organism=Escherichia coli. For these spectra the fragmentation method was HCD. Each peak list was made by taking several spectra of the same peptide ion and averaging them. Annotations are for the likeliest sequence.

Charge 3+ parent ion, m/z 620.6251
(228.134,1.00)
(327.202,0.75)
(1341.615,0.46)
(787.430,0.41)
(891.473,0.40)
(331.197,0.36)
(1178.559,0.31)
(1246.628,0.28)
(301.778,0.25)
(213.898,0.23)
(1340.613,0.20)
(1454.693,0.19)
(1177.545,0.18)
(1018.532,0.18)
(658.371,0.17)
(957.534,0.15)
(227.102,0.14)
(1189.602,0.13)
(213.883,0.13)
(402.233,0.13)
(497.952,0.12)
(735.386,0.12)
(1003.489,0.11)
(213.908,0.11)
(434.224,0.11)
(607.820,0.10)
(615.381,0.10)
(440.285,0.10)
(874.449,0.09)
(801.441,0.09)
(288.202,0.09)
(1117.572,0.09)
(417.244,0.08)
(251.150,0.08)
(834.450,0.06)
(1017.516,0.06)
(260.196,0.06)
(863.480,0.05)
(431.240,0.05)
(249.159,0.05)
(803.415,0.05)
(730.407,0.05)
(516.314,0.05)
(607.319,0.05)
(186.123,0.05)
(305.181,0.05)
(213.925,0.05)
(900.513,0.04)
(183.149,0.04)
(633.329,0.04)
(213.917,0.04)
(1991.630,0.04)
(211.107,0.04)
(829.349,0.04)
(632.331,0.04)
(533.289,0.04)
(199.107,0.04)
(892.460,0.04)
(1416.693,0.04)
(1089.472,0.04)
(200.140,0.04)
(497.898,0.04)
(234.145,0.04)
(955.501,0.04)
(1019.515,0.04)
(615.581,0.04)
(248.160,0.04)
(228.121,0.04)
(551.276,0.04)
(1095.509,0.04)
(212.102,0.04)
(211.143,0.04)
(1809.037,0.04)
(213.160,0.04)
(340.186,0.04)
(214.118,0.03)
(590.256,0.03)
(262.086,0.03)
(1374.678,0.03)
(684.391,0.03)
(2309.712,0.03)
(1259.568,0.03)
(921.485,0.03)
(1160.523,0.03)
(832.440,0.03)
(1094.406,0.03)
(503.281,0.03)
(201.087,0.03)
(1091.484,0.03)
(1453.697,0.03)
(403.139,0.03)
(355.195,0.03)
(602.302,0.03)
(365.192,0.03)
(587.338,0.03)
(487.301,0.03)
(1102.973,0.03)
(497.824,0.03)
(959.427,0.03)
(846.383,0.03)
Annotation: {"234.145": "y2 +SK", "331.197": "y3 +P", "402.233": "y4 +A", "503.281": "y5 +T", "832.440": "y8 +TVE", "1017.516": "y10 +GQ", "1177.545": "y11 +C(cam)", "228.134": "b2 +IN", "327.202": "b3 +V", "440.285": "b4 +L", "1160.523": "y11-NH3", "211.107": "b2-NH3", "200.140": "a2"}
Candidates:
* INVLY(ph)C(cam)GQTVETAPSK, probability 99%
Elemental formula: C77H127N20O29PS
Monoisotopic mass: 1858.8536 Da
Intensity explained: 28%
Bond coverage: 10 of 15
Species: Escherichia coli
Order not fixed by the main ion series: I1-N2, G7-Q8, T9-E11, S15-K16